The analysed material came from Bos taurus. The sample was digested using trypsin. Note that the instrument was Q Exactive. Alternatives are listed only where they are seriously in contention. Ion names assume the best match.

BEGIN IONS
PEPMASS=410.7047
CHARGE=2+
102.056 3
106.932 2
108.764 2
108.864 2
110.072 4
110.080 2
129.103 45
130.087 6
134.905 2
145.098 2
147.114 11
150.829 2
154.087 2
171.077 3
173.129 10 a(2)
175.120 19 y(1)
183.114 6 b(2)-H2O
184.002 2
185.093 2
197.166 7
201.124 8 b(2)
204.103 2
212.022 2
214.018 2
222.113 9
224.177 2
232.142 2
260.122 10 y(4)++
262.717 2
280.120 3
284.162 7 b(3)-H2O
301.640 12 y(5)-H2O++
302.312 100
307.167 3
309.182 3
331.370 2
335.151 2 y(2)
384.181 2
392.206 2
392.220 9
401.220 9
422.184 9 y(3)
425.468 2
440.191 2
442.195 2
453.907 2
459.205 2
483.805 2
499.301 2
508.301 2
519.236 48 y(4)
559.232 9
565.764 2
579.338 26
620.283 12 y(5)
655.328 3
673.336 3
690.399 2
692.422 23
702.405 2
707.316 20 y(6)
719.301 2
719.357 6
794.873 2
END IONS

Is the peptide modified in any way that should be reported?
Modified: yes (carbamidomethylation on C6).

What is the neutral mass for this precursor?
Applying (m/z − 1.00728) × 2 yields 819.395 Da.

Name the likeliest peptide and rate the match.
LSTPSC(cam)R
Confidence: high

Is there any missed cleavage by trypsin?
No site was missed.